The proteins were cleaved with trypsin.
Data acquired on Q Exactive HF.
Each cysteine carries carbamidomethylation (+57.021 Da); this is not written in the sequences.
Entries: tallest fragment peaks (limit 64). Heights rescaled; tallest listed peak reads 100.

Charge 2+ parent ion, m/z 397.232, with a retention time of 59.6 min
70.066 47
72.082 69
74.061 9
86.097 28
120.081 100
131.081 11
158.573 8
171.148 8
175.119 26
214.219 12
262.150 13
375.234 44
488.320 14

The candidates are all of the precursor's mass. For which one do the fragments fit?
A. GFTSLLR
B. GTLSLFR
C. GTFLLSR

C. The b and y ions that match come to 2 for A, 1 for B and 4 for C.

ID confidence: 0.99
What each peak is: 175.119 is y1; 262.150 is y2; 375.234 is y3; 488.320 is y4; 131.081 is a2; 74.061 is T immonium; 86.097 is L/I immonium; 120.081 is F immonium